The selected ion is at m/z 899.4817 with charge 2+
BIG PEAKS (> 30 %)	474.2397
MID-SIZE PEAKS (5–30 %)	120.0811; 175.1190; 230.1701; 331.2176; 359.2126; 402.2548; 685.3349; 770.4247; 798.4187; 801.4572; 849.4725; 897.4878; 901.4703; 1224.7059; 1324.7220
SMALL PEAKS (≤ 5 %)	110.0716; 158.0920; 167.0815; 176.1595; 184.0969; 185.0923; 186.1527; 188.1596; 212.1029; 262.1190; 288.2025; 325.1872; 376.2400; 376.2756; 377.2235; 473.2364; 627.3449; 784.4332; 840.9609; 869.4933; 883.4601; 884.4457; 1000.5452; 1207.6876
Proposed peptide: (+229.16)-EDPNLVPSISNK(+100.02)R
Match confidence: high
Other possibilities: none found
Modifications: a TMT 6/10/11-plex tag on the N-terminus and succinylation on K12 | Molecular formula: C74[13C]4H129N20[15N]O27 | Monoisotopic mass: 1796.9471 Da | Precursor error: +1.0 ppm | Matched intensity: 75%
Peak annotations:
m/z 175.12: y1+
m/z 901.47: y7+
m/z 1000.55: y8+
m/z 1324.72: y11+
m/z 359.21: b1+
m/z 474.24: b2+
m/z 685.33: b4+
m/z 798.42: b5+
m/z 897.49: b6+
m/z 158.09: y1-NH3+
m/z 883.46: y7-H2O+
m/z 884.45: y7-NH3+
m/z 331.22: a1+
m/z 770.42: a5+
m/z 869.49: a6+
m/z 167.08: internal-PS-H2O
m/z 185.09: internal-PS
m/z 212.10: internal-PN
m/z 325.19: internal-PNL
m/z 230.17: intact tag

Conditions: The sample is from Mus musculus. The sample: strain: C57BL/6 background; material: tibialis anterior muscle; health: mixed: healthy and Duchenne muscular dystrophy models; time: 16 weeks of age; multiplexed genotypes: wild type, mdx, mdx52 (3 mice each); fraction: IEF fraction 17. The peptides result from digestion with trypsin. Measured on Q Exactive (HCD).